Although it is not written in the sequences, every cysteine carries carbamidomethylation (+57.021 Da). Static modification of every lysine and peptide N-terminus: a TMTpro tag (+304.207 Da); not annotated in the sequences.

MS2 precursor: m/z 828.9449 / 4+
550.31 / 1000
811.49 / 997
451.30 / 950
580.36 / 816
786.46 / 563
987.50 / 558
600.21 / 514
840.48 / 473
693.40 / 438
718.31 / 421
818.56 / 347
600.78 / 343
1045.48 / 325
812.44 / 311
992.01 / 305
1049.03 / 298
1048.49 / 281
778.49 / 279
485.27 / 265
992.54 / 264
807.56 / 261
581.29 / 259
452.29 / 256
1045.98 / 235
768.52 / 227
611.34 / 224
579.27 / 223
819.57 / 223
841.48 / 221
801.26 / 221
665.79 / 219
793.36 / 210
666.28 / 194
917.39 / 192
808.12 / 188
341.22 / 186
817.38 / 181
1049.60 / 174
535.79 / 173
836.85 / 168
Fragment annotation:
| m/z | ion |
|---|---|
| 451.30 | y1 |
| 580.36 | y2 |
| 693.40 | y3 |
| 840.48 | y4 |
| 992.01 | y15²⁺ |
| 1049.03 | y16²⁺ |
| 718.31 | b4 |
| 987.50 | b7 |
| 665.79 | b10²⁺ |
| 836.85 | b13²⁺ |
| 917.39 | b14²⁺ |
| 1045.48 | b17²⁺ |
| 778.49 | b12-H2O²⁺ |
| 452.29 | y1 M+1 |
| 581.29 | y2 M+1 |
| 841.48 | y4 M+1 |
Proposed peptide: AVENPTATEIQDVCSAVGLNVFLEK
Confidence in the match: 90%
Molecular formula: C133[13C]14H240N32[15N]4O47S; Theoretical neutral mass: 3311.7568 Da; Precursor error: -1.9 ppm; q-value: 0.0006; Protein: Signal recognition particle 19 kDa protein (SRP19, P09132); Protein positions: 40-64; Taxon: Homo sapiens; Measured neutral mass: 3311.750 Da; Order not fixed by the main ion series: A1-N4, P5-A7, T8-E9, Q11-V13, S15-V17, G18-V21

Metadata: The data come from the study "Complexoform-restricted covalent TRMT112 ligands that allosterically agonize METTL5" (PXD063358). The sample was prepared from Homo sapiens. Conditions of this sample: strain: Ramos; material: cells; extract: streptavidin enrichment of probe-labelled proteins (protein-directed ABPP); method: TMT multiplex, MS3, Orbitrap; multiplexed conditions: DMSO or competitors FWG-1A, FWG-1B, FWG-2A, FWG-2B (50 µM, 3 h) followed by alkyne probes FWG-3A, FWG-3B, FWG-4A, FWG-4B (10 µM, 1 h); fraction: 07. The proteins had been digested by trypsin. Fragmentation was carried out by CID. Fragment m/z values are accurate only to about 0.5.